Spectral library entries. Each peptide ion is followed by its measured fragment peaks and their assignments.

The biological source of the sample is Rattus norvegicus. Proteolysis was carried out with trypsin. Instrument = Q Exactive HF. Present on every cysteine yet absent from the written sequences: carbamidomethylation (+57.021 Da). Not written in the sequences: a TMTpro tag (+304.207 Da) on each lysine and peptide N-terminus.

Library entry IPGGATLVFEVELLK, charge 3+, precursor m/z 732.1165
BEGIN PEAKS
110.071   4
120.081   25 = Imm-F
136.076   4
159.092   7
183.113   3
183.149   3
201.123   4 = internal EV-CO
215.139   3 = internal TL
219.149   4 = internal VF-CO
229.118   8 = internal EV
230.170   6
233.180   3
247.144   4 = internal VF
249.123   4 = internal FE-CO
268.166   2
277.118   21 = internal FE
305.215   8 = intact tag
323.225   2
348.257   3
358.161   2 = internal EVE
366.177   9
376.187   10 = internal VFE
388.287   5
390.304   5 = a1
418.299   50 = b1
450.317   4
451.320   96 = y1
497.273   2 = internal PGGATL
505.229   4 = internal FEVE
548.373   9
560.336   5
563.401   2
564.404   71 = y2
572.373   3 = b3
596.340   4
629.395   7 = b4
677.488   30 = y3
700.432   24 = b5
743.413   2
752.467   2
755.473   2
757.452   4
773.485   4 = a6
783.468   81
788.520   5 = y4-H2O
801.479   78 = b6
806.531   30 = y4
842.368   2
853.441   4
868.557   3
872.452   4
886.568   4 = a7
896.552   85 = b7-H2O
905.599   12 = y5
914.563   79 = b7
946.480   2
966.526   3
994.552   2
1013.631   100 = b8
1034.642   5 = y6
1160.701   20 = b9
1181.711   7 = y7
1289.744   7 = b10
1514.761   2
END PEAKS
Certainty: high

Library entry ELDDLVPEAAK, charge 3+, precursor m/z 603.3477
BEGIN PEAKS
110.071   3
120.081   2
136.076   2
199.108   20 = internal PE-CO
201.123   1
227.103   25 = internal PE
230.170   4
231.061   1 = internal DD
233.180   1
298.140   12 = internal PEA
305.214   5 = intact tag
323.225   2
369.177   2 = internal PEAA
388.288   2
406.263   1 = a1
409.747   1
434.257   9 = b1
450.317   2
451.320   27 = y1
490.294   2
522.357   24 = y2
547.341   5 = b2
575.384   2 = y3-H2O
592.391   2
593.394   41 = y3
614.383   3
616.434   1
662.367   11 = b3
704.426   3 = y4-H2O
705.415   1 = y4-NH3
721.435   1
722.437   19 = y4
727.405   2
735.385   1
759.384   1 = b4-H2O
776.392   5
777.394   100 = b4
801.479   3 = y5-H2O
818.488   2
819.489   57 = y5
839.481   2
862.483   8 = a5
889.477   3
890.478   62 = b5
954.532   4
961.552   5 = a6
979.453   2
989.547   22 = b6
1053.600   2
1107.499   1
1136.637   4
1154.649   1
1310.738   2
END PEAKS
Certainty: high

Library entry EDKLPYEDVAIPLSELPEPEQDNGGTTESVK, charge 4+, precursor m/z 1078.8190
BEGIN PEAKS
110.071   2
183.149   3 = internal LP-CO
199.108   2 = internal PE-CO
211.144   4 = internal LP
227.103   6 = internal PE
230.170   2
280.166   2 = internal PLS-H2O
298.176   2 = internal PLS
304.129   2
323.225   2
355.161   3 = internal PEQ
409.208   4
427.219   5 = internal PLSE
451.320   14 = y1
470.188   4 = internal PEQD
497.210   2
505.193   2 = internal PYED
512.308   2
540.303   4 = internal PLSEL
549.284   2 = b2
550.388   5 = y2
604.362   2
637.421   10 = y3
741.422   4
766.398   3
766.463   6 = y4
855.467   5
867.511   8 = y5
932.524   2 = b11-H2O^2+
968.548   2
968.558   4 = y6
981.587   3 = b3
1025.581   4 = y7
1082.601   6 = y8
1083.575   10
1094.671   17 = b4
1182.643   4
1196.644   4 = y9
1200.618   7
1311.672   3 = y10
1313.701   3
1354.787   3 = b6
1439.726   3 = y11
1483.829   6 = b7
1598.856   34 = b8
1611.840   2
1630.792   2
1647.805   9 = y13-H2O
1652.881   6
1665.825   19 = y13
1669.928   2 = a9
1697.924   30 = b9
1721.913   2
1740.966   3 = a10
1750.950   2 = b10-H2O
1768.961   100 = b10
1854.051   5 = a11
1873.901   4 = y15-H2O
1882.046   62 = b11
1891.920   8 = y15
2092.149   3
2290.253   2 = b15-H2O
2308.258   3 = b15
3480.895   6
END PEAKS
Certainty: high

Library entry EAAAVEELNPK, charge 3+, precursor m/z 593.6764
BEGIN PEAKS
110.071   2
143.118   2 = internal AV-CO
171.113   1 = internal AV
183.113   1
197.128   2
201.123   2 = internal VE-CO
213.087   1
215.139   2
225.123   1
228.134   2 = internal LN
229.118   6 = internal VE
230.170   4
231.098   2 = internal EE-CO
233.180   2
241.082   5 = internal EE-H2O
259.092   10 = internal EE
279.682   2
288.669   1
300.155   1 = internal AVE
305.214   5 = intact tag
323.225   2
339.166   1
358.161   2 = internal VEE
388.288   4
434.257   6 = b1
451.320   22 = y1
461.304   1
479.278   2
480.282   5
505.294   8 = b2
530.362   1 = y2-H2O
547.370   4
548.372   94 = y2
565.371   5
575.328   1
576.331   29 = b3
586.352   3
619.374   3 = a4
628.362   11
644.405   2 = y3-H2O
645.389   2 = y3-NH3
646.364   5
647.368   100 = b4
662.416   11 = y3
673.384   7 = y10^2+
718.443   3 = a5
745.434   2
746.437   53 = b5
775.499   2 = y4
847.482   2 = a6
874.477   1
875.479   29 = b6
976.525   3 = a7
986.509   1 = b7-H2O
1004.522   28 = b7
1117.604   2 = b8
END PEAKS
Certainty: high